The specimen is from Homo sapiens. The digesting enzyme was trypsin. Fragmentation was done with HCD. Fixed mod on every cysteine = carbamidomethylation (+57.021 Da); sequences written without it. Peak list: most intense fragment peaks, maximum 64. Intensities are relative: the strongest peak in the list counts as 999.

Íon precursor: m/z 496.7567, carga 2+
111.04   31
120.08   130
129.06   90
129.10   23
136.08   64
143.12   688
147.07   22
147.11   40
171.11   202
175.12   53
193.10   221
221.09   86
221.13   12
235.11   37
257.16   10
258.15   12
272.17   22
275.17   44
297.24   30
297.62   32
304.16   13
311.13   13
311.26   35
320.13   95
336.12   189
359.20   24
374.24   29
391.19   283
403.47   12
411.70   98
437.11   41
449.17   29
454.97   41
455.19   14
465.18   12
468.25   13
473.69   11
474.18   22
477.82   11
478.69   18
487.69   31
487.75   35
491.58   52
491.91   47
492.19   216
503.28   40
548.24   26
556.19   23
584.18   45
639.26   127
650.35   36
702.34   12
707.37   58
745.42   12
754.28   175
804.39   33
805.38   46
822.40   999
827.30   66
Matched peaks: imm(F) (120.08) | y1-18 (129.10) | a2 (143.12) | y1 (147.11) | b2 (171.11) | y2-18 (257.16) | a3 (258.15) | y2 (275.17) | y3 (374.24) | y7^2 (411.70) | int N[+0.9840]GFE (449.17) | y8^2 (468.25) | p-18^2 (487.75) | y4 (503.28) | y5 (650.35) | y6 (707.37) | y7-18 (804.39) | y7-17 (805.38) | y7 (822.40)
Top candidate: GIN[+0.9840]GFEVQK 0.99
PTMs: deamidation on N3
Error: +1.4 ppm
Backbone bonds with an ion: 8 of 8
Protein: tRNA wybutosine-synthesizing protein 3 homolog (TYW3, Q6IPR3)